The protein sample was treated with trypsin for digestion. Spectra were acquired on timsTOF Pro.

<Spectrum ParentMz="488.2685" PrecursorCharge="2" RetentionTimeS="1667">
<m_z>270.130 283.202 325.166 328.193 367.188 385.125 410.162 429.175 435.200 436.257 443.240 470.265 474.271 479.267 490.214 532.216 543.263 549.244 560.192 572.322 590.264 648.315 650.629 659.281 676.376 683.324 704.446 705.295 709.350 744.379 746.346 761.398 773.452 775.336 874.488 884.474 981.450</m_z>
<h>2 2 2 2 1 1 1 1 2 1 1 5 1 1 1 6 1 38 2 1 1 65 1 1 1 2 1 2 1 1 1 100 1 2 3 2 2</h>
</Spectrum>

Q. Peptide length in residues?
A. Peptide length = 8 residues.

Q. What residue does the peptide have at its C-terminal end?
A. Arginine [R].

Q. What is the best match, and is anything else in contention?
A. TIIVNMER
Chance of being right: 99%

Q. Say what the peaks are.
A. 435.200: y3+, 479.267: prec-H2O++, 532.216: y4-NH3+, 549.244: y4+, 648.315: y5+, 744.379: y6-NH3+, 761.398: y6+, 874.488: y7+